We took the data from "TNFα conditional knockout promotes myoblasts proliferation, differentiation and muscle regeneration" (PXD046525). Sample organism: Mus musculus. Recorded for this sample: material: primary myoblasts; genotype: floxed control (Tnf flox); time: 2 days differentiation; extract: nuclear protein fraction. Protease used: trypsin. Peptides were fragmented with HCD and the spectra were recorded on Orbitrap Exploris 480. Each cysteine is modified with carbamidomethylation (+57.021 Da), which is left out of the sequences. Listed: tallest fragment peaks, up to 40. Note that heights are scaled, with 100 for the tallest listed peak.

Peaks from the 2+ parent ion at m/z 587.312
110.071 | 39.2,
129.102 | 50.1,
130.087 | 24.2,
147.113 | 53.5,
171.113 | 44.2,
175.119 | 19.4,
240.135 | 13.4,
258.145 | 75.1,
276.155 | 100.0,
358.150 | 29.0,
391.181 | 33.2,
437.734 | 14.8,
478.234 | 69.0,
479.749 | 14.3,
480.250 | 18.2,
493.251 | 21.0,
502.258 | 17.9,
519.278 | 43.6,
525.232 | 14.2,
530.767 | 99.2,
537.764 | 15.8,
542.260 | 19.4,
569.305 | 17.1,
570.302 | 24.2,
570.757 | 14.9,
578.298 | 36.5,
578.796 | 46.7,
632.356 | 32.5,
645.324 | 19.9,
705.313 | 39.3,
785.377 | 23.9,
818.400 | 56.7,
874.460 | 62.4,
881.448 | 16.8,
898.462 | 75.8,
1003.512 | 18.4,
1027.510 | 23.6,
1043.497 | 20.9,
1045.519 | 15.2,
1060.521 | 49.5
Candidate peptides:
- LGENQIKDEK (confidence 0.99)
PTMs: none | Chemical formula: C49H84N14O19 | Calculated mass: 1172.6037 Da | Matched intensity: 69% | Cleavages seen: 8 of 9 | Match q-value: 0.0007 | Source protein: Caldesmon 1 (Cald1, E9QA16) | Location: 201-210 | Taxon: Mus musculus | Observed mass: 1172.609 Da | Specificity: one end was not made by the enzyme | Stretches of unproven order: N4-Q5
Peak annotations:
y2: 276.155
y9++: 530.767
b8: 898.462
y2-H2O: 258.145
y7: 874.460
y1: 147.113
y1-H2O: 129.102
y9: 1060.521
p-NH3++: 578.796
b2: 171.113
y4: 519.278
p-H2O++: 578.298
y3: 391.181
y5: 632.356
y1-NH3: 130.087
b9: 1027.510
y8-H2O++: 493.251
y9-NH3: 1043.497
b5: 542.260
y8: 1003.512
y8++: 502.258
y7++: 437.734
b5-NH3: 525.232